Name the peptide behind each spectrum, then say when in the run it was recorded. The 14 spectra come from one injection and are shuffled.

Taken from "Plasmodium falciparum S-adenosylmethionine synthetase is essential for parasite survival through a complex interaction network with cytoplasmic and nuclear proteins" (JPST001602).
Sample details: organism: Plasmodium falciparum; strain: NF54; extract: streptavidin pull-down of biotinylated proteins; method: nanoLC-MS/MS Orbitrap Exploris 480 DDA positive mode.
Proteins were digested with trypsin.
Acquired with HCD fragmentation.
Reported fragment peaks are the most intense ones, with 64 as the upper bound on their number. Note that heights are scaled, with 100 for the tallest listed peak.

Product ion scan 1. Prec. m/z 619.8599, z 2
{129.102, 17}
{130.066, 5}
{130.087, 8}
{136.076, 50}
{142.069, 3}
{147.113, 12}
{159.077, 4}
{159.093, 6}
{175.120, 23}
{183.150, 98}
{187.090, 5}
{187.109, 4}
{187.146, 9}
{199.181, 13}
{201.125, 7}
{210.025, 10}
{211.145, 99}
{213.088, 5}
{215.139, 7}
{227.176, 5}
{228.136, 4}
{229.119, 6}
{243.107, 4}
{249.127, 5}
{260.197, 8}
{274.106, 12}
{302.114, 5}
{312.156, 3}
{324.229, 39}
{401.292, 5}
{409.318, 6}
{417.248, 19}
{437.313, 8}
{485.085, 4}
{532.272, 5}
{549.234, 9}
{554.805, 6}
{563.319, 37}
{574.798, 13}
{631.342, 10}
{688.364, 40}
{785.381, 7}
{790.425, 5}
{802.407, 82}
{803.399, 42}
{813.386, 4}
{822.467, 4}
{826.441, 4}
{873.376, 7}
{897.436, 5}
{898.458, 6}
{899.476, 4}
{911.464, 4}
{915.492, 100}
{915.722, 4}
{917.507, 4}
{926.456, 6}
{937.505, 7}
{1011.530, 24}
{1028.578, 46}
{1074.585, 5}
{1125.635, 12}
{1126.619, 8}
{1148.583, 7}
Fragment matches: 175.120 [y1 +R], 417.248 [y3 +LE], 532.272 [y4 +D], 631.342 [y5 +V], 688.364 [y6 +G], 802.407 [y7 +N], 915.492 [y8 +I], 1028.578 [y9 +I], 1125.635 [y10 +P], 563.319 [y10++], 211.145 [b2 +LP], 324.229 [b3 +I], 437.313 [b4 +I], 822.467 [b8], 785.381 [y7-NH3], 898.458 [y8-NH3], 554.805 [y10-NH3++], 183.150 [a2], 409.318 [a4], 199.181 [II-CO internal], 201.125 [DL-CO internal], 227.176 [II internal], 228.136 [IN internal], 229.119 [DL internal]
Peptide call: LPIINGVDLER
Chance of being right: 99%
Recorded at 33.4 min

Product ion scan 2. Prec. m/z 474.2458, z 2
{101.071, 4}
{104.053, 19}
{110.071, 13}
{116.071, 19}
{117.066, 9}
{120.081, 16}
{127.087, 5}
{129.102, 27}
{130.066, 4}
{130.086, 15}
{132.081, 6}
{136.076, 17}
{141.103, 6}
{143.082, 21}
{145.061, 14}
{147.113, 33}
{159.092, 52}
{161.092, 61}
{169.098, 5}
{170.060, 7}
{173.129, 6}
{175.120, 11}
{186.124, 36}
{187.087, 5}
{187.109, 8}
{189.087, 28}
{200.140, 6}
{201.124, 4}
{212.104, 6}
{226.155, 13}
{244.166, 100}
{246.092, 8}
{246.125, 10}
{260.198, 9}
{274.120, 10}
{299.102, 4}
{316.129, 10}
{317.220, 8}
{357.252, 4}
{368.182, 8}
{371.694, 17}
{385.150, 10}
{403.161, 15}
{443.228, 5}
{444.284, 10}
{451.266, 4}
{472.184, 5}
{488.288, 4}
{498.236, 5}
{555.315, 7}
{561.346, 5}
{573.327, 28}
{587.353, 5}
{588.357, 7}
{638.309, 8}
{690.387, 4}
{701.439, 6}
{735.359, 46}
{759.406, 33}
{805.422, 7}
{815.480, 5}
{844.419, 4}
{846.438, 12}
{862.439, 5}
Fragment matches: 147.113 [y1 +K], 244.166 [y2 +P], 357.252 [y3 +I], 444.284 [y4 +S], 573.327 [y5 +E], 759.406 [y6 +W], 846.438 [y7 +S], 189.087 [b2 +TS], 129.102 [y1-H2O], 130.086 [y1-NH3], 226.155 [y2-H2O], 555.315 [y5-H2O], 371.694 [y6-NH3++], 161.092 [a2], 173.129 [SI-CO internal], 201.124 [SI internal], 246.125 [SW-CO internal], 274.120 [SW internal], 316.129 [WE internal], 385.150 [SWE-H2O internal], 403.161 [SWE internal], 159.092 [W immonium]
Peptide call: TSWESIPK
Chance of being right: 99%
Likely also present: SGDEMIGLK, 2+, precursor 475.24. Ions: 145.061 [b2], 260.198 [y2], 317.220 [y3], 561.346 [y5], 690.387 [y6], 862.439 [y8]
Recorded at 23.4 min

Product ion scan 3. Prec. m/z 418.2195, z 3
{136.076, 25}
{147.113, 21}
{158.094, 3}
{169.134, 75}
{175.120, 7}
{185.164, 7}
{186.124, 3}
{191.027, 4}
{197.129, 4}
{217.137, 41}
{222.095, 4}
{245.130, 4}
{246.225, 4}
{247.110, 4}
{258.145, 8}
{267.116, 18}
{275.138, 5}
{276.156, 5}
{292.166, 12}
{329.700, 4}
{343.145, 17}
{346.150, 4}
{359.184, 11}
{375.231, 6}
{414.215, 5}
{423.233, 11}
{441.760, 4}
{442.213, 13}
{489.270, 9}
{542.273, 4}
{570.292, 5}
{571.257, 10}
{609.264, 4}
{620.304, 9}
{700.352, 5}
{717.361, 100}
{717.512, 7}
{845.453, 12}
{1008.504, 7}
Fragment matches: 147.113 [y1 +K], 276.156 [y2 +E], 489.270 [y4 +NV], 620.304 [y5 +M], 717.361 [y6 +P], 359.184 [y6++], 845.453 [y7 +K], 423.233 [y7++], 1008.504 [y8 +Y], 570.292 [y9++ +M], 245.130 [b2 +LM], 258.145 [y2-H2O], 217.137 [a2], 292.166 [YK internal], 343.145 [PMN internal], 442.213 [PMNV internal], 571.257 [PMNVE internal], 136.076 [Y immonium]
Peptide call: LMYKPMNVEK
Chance of being right: 99%
Recorded at 21.0 min

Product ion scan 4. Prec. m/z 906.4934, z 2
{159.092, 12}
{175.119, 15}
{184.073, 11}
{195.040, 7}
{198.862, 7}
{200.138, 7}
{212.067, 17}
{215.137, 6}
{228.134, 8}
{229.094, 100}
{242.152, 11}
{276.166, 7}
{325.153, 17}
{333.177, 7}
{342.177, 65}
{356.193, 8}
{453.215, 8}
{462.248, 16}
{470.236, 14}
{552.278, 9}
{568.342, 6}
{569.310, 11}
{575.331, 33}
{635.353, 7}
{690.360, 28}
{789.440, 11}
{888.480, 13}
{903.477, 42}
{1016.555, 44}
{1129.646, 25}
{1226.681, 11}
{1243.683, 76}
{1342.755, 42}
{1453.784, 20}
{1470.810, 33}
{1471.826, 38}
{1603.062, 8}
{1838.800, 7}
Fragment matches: 175.119 [y1 +R], 276.166 [y2 +T], 462.248 [y3 +W], 575.331 [y4 +I], 690.360 [y5 +D], 789.440 [y6 +V], 903.477 [y7 +N], 1016.555 [y8 +I], 1129.646 [y9 +L], 1243.683 [y10 +N], 1342.755 [y11 +V], 1470.810 [y12 +Q], 229.094 [b2 +NN], 342.177 [b3 +I], 470.236 [b4 +Q], 569.310 [b5 +V], 1453.784 [y12-NH3], 212.067 [b2-NH3], 325.153 [b3-NH3], 453.215 [b4-NH3], 552.278 [b5-NH3], 200.138 [NI-CO internal], 228.134 [NI internal], 242.152 [IQ internal], 356.193 [NIQ internal], 159.092 [W immonium]
Peptide call: NNIQVNLINVDIWTR
Chance of being right: 99%
Recorded at 40.3 min

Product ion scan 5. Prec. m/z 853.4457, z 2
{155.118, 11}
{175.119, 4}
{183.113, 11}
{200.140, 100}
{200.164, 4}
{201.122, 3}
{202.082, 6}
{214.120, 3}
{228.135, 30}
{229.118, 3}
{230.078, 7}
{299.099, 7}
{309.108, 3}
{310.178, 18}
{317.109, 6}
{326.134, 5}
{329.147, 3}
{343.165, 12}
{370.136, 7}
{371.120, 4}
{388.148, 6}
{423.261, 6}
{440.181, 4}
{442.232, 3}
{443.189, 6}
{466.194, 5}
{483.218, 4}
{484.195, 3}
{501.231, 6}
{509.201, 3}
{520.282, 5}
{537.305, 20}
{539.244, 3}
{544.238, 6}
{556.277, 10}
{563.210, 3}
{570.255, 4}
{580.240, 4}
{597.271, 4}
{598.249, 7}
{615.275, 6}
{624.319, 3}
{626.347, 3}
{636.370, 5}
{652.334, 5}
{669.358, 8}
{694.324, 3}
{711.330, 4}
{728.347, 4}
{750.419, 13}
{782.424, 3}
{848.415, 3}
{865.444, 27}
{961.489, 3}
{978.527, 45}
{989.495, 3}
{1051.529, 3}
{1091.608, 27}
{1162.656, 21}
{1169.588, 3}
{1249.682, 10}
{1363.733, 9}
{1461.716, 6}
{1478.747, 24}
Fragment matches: 310.178 [y2 +YK], 423.261 [y3 +I], 537.305 [y4 +N], 636.370 [y5 +V], 750.419 [y6 +N], 865.444 [y7 +D], 978.527 [y8 +I], 1091.608 [y9 +I], 1162.656 [y10 +A], 1249.682 [y11 +S], 1363.733 [y12 +N], 1478.747 [y13 +D], 228.135 [b2 +NI], 343.165 [b3 +D], 544.238 [b5 +NS], 615.275 [b6 +A], 728.347 [b7 +I], 1169.588 [b11], 520.282 [y4-NH3], 848.415 [y7-NH3], 961.489 [y8-NH3], 1461.716 [y13-NH3], 326.134 [b3-NH3], 440.181 [b4-NH3], 597.271 [b6-H2O], 598.249 [b6-NH3], 711.330 [b7-NH3], 200.140 [a2], 201.122 [ID-CO internal], 202.082 [NS internal], 214.120 [NV internal], 229.118 [ID internal], 230.078 [DN internal], 299.099 [DNS-H2O internal], 317.109 [DNS internal], 329.147 [DNV internal], 388.148 [DNSA internal], 442.232 [IDNV internal], 443.189 [DNVN internal]
Peptide call: NIDNSAIIDNVNIYK
Chance of being right: 99%
Recorded at 31.3 min

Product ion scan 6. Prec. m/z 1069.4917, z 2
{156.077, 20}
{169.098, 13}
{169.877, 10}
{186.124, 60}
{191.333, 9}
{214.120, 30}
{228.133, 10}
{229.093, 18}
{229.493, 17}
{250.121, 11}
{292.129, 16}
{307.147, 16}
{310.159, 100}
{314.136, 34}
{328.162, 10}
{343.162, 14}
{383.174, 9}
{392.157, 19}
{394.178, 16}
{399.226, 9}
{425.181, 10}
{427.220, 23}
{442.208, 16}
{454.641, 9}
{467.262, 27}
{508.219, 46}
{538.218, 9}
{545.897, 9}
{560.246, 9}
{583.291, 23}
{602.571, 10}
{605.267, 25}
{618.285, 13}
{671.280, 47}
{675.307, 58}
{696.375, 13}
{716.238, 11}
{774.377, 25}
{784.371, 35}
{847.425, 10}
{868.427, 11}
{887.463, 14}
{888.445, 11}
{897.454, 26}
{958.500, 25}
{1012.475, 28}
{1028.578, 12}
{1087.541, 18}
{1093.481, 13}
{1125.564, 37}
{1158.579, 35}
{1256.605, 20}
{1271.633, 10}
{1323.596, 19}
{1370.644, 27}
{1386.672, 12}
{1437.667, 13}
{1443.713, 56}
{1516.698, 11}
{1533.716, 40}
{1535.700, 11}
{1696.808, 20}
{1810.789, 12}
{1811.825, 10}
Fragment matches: 307.147 [y2 +C[Carbamidomethyl]K], 394.178 [y3 +S], 508.219 [y4 +N], 671.280 [y5 +Y], 784.371 [y6 +L], 897.454 [y7 +L], 1012.475 [y8 +D], 1125.564 [y9 +L], 1256.605 [y10 +M], 1370.644 [y11 +N], 1533.716 [y12 +Y], 1810.789 [y14 +NY], 214.120 [b2 +NV], 328.162 [b3 +N], 442.208 [b4 +N], 605.267 [b5 +Y], 1516.698 [y12-NH3], 425.181 [b4-NH3], 186.124 [a2], 392.157 [NNY internal]
Peptide call: NVNNYYNMLDLLYNSC[Carbamidomethyl]K
Chance of being right: 99%
Recorded at 40.7 min

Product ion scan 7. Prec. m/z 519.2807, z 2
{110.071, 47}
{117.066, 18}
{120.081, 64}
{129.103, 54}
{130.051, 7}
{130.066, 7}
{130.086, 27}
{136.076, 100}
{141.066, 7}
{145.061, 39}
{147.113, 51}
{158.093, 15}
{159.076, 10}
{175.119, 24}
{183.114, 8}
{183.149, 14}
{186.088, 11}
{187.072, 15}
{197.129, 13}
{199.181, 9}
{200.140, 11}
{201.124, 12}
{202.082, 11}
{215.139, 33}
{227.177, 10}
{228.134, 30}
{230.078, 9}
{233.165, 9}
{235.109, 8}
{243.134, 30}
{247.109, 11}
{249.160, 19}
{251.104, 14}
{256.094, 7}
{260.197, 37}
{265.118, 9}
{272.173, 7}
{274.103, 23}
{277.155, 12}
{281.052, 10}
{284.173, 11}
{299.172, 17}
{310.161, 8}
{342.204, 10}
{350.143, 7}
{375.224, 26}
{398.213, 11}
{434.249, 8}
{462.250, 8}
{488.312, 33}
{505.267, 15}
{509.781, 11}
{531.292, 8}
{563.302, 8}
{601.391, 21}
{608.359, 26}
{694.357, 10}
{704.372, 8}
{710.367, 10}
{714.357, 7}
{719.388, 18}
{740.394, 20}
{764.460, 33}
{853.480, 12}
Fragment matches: 147.113 [y1 +K], 260.197 [y2 +I], 375.224 [y3 +D], 488.312 [y4 +L], 601.391 [y5 +I], 764.460 [y6 +Y], 145.061 [b2 +SG], 274.103 [b3 +E], 129.103 [y1-H2O], 130.086 [y1-NH3], 256.094 [b3-H2O], 117.066 [a2], 342.204 [ILD internal], 505.267 [YILD internal], 136.076 [Y immonium]
Peptide call: SGEYILDIK
Chance of being right: 99%
Recorded at 29.7 min

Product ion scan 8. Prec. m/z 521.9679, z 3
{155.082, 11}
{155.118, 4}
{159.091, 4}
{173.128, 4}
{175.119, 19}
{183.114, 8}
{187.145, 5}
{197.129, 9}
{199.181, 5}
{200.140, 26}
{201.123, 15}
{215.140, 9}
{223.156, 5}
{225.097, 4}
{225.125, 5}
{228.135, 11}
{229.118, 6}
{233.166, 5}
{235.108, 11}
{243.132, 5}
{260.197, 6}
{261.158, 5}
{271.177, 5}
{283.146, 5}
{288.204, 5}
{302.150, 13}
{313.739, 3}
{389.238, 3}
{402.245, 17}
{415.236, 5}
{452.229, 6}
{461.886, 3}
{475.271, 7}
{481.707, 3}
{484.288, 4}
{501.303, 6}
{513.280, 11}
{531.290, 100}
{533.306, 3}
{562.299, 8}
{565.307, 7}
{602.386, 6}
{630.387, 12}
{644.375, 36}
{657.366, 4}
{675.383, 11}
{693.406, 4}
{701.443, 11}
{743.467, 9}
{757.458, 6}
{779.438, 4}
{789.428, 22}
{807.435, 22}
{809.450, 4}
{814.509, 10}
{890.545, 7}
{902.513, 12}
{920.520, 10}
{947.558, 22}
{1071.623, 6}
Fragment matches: 175.119 [y1 +R], 288.204 [y2 +I], 402.245 [y3 +N], 531.290 [y4 +E], 644.375 [y5 +I], 757.458 [y6 +L], 1071.623 [y9 +SLN], 243.132 [b2 +EI], 693.406 [b6], 807.435 [b7 +N], 920.520 [b8 +L], 271.177 [y2-NH3], 513.280 [y4-H2O], 484.288 [y8-NH3++], 225.125 [b2-H2O], 475.271 [b4-H2O], 562.299 [b5-H2O], 675.383 [b6-H2O], 789.428 [b7-H2O], 902.513 [b8-H2O], 215.140 [a2], 779.438 [a7], 173.128 [SL-CO internal], 183.114 [SL-H2O internal], 200.140 [LN-CO internal], 201.123 [SL internal], 225.097 [HS internal], 228.135 [LN internal], 452.229 [HSLN internal]
Peptide call: EIIHSLNLIENIR
Chance of being right: 99%
Recorded at 33.9 min

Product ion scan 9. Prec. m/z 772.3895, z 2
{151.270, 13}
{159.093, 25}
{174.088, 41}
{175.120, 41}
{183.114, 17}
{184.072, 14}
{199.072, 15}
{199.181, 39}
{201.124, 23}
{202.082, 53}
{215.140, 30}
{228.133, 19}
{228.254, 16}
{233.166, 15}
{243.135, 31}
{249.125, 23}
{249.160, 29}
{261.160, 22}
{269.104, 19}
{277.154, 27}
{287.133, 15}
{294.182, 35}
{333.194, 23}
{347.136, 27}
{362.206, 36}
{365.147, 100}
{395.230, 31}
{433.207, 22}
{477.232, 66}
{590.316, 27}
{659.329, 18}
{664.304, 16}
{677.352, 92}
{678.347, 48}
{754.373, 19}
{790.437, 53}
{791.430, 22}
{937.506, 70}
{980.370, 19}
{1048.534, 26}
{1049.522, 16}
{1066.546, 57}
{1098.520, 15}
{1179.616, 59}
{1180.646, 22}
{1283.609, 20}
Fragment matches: 362.206 [y3 +NTK], 477.232 [y4 +D], 590.316 [y5 +L], 677.352 [y6 +S], 790.437 [y7 +L], 937.506 [y8 +F], 1066.546 [y9 +E], 1179.616 [y10 +L], 202.082 [b2 +NS], 365.147 [b3 +Y], 659.329 [y6-H2O], 1048.534 [y9-H2O], 184.072 [b2-H2O], 347.136 [b3-H2O], 1049.522 [b9-H2O], 174.088 [a2], 183.114 [LS-H2O internal], 201.124 [LS internal], 215.140 [LE-CO internal], 233.166 [FL-CO internal], 243.135 [LE internal], 249.160 [YL-CO internal], 261.160 [FL internal], 277.154 [YL internal]
Peptide call: NSYLEFLSLDNTK
Chance of being right: 99%
Recorded at 37.0 min

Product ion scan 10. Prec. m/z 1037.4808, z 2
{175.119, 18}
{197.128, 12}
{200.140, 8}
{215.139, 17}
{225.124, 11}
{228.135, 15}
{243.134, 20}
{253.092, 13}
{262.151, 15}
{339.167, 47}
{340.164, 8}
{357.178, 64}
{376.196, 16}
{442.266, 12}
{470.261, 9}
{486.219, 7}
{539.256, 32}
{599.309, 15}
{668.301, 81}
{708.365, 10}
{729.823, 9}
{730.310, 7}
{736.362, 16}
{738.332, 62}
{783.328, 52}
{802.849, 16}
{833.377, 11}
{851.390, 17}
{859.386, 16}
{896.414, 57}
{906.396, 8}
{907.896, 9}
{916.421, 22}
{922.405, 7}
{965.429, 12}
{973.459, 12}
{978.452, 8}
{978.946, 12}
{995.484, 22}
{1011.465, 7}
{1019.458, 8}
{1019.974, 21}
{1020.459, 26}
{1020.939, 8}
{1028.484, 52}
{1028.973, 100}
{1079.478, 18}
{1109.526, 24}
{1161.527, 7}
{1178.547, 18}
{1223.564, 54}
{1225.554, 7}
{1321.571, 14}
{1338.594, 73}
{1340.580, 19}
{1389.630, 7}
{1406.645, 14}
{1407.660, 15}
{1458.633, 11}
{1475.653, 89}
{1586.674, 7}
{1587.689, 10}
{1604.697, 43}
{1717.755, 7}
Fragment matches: 175.119 [y1 +R], 262.151 [y2 +S], 376.196 [y3 +N], 539.256 [y4 +Y], 668.301 [y5 +E], 783.328 [y6 +D], 896.414 [y7 +L], 995.484 [y8 +V], 1109.526 [y9 +N], 1223.564 [y10 +N], 1338.594 [y11 +D], 1475.653 [y12 +H], 738.332 [y12++], 1604.697 [y13 +E], 802.849 [y13++], 859.386 [y14++ +L], 916.421 [y15++ +N], 243.134 [b2 +EL], 357.178 [b3 +N], 470.261 [b4 +L], 599.309 [b5 +E], 736.362 [b6 +H], 851.390 [b7 +D], 965.429 [b8 +N], 1079.478 [b9 +N], 1178.547 [b10 +V], 1406.645 [b12 +LD], 978.452 [y8-NH3], 1321.571 [y11-NH3], 1458.633 [y12-NH3], 729.823 [y12-NH3++], 1586.674 [y13-H2O], 907.896 [y15-NH3++], 225.124 [b2-H2O], 339.167 [b3-H2O], 833.377 [b7-H2O], 1161.527 [b10-NH3], 1389.630 [b12-NH3], 215.139 [a2], 442.266 [a4], 708.365 [a6], 1028.484 [p-H2O++], 1028.973 [p-NH3++], 200.140 [LN-CO internal], 228.135 [LN internal], 253.092 [HD internal], 1407.660 [b12 isotope], 1587.689 [y13-H2O isotope]
Peptide call: ELNLEHDNNVLDEYNSR
Chance of being right: 99%
Recorded at 26.8 min

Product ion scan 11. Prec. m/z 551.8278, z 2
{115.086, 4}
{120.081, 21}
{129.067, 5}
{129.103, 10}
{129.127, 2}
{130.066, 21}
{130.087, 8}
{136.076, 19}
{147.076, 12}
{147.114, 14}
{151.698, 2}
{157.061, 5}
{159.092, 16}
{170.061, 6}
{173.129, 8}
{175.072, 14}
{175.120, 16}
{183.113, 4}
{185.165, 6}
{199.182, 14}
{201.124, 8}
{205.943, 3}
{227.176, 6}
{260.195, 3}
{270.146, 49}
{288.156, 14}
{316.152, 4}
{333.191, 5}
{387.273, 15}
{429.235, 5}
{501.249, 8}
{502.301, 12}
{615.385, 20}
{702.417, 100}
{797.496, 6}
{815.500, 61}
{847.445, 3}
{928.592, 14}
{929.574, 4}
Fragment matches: 175.120 [y1 +R], 387.273 [y3 +IV], 502.301 [y4 +D], 615.385 [y5 +L], 702.417 [y6 +S], 815.500 [y7 +L], 928.592 [y8 +L], 175.072 [b2 +SS], 288.156 [b3 +L], 797.496 [y7-H2O], 157.061 [b2-H2O], 270.146 [b3-H2O], 147.076 [a2], 173.129 [SL-CO internal], 183.113 [SL-H2O internal], 199.182 [LL-CO internal], 201.124 [SL internal], 227.176 [LL internal], 316.152 [SLD internal], 429.235 [LSLD internal]
Peptide call: SSLLSLDIVR
Chance of being right: 99%
Recorded at 35.9 min

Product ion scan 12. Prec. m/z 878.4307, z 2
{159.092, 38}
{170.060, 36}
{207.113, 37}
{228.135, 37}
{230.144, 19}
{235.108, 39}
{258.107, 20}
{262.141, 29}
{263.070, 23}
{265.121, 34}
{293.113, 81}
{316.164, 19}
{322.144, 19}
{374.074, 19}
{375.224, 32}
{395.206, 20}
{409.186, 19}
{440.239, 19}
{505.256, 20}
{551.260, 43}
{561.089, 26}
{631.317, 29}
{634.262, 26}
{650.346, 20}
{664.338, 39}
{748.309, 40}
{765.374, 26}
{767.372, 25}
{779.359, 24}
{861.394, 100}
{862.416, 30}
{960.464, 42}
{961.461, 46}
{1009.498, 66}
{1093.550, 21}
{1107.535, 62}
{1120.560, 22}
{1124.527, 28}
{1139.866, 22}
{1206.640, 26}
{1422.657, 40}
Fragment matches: 634.262 [y5], 748.309 [y6 +N], 861.394 [y7 +L], 960.464 [y8 +V], 1107.535 [y9 +F], 235.108 [b2 +FS], 316.164 [b3-H2O], 207.113 [a2], 961.461 [y8 isotope]
Peptide call: FSVDSLFVLNENDEK
Chance of being right: 98%
Recorded at 39.4 min

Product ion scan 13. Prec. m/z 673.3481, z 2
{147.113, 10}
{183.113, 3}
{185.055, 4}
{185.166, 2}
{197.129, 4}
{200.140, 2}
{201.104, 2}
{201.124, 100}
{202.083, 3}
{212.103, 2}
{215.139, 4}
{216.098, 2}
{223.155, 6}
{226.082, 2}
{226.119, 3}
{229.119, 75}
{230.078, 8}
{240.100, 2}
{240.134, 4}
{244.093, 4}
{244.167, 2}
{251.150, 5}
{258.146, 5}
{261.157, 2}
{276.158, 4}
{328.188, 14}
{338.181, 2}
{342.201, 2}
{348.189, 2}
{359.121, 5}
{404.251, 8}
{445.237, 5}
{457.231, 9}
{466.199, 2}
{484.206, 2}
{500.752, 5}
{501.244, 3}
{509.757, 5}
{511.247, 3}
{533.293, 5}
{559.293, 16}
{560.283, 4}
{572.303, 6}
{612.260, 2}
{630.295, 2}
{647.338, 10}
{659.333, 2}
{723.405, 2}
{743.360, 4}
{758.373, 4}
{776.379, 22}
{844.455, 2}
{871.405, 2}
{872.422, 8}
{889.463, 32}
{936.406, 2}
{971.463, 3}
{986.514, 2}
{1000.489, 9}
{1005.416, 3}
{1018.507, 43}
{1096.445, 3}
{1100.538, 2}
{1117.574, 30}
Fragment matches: 147.113 [y1 +K], 276.158 [y2 +E], 404.251 [y3 +K], 533.293 [y4 +E], 647.338 [y5 +N], 776.379 [y6 +E], 889.463 [y7 +I], 445.237 [y7++], 1018.507 [y8 +E], 509.757 [y8++], 1117.574 [y9 +V], 559.293 [y9++], 229.119 [b2 +DI], 328.188 [b3 +V], 457.231 [b4 +E], 258.146 [y2-H2O], 758.373 [y6-H2O], 1000.489 [y8-H2O], 500.752 [y8-H2O++], 501.244 [y8-NH3++], 1100.538 [y9-NH3], 201.124 [a2], 216.098 [EN-CO internal], 226.082 [EN-H2O internal], 244.093 [EN internal], 342.201 [IVE internal]
Peptide call: DIVEIENEKEK
Chance of being right: 99%
Recorded at 20.3 min

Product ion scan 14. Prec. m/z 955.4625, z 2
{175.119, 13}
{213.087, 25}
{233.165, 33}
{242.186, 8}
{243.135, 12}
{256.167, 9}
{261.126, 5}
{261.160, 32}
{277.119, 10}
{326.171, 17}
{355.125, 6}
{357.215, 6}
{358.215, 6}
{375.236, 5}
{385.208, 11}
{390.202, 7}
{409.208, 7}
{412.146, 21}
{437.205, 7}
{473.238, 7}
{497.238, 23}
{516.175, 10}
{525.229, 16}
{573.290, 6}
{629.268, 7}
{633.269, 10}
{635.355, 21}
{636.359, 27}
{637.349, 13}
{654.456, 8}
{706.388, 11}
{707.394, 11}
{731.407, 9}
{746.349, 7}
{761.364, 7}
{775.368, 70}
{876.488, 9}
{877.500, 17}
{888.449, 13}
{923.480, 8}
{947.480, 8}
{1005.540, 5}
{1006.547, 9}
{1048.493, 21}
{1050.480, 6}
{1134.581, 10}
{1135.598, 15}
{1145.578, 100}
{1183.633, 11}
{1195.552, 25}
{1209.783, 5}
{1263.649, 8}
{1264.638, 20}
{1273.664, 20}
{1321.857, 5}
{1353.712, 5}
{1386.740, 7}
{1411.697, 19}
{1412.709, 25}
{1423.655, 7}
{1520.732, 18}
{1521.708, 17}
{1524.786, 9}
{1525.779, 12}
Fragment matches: 775.368 [y6], 888.449 [y7 +I], 1048.493 [y8 +C[Carbamidomethyl]], 1195.552 [y9 +F], 1423.655 [y11 +DI], 1520.732 [y12 +P], 261.160 [b2 +IF], 390.202 [b3 +E], 242.186 [y2-H2O], 233.165 [a2], 326.171 [PDI internal], 473.238 [PDIF internal], 516.175 [PC[Carbamidomethyl]EE internal], 633.269 [PDIFC[Carbamidomethyl] internal]
Peptide call: IFEPDIFC[Carbamidomethyl]IPC[Carbamidomethyl]EEIK
Chance of being right: 99%
Likely also present: AALELFEQEGLAPYLSR, 2+, precursor 954.00. Ions: 175.119 [y1], 256.167 [b3], 375.236 [y3], 385.208 [b4], 635.355 [y5], 706.388 [y6], 1005.540 [y9]
Recorded at 41.1 min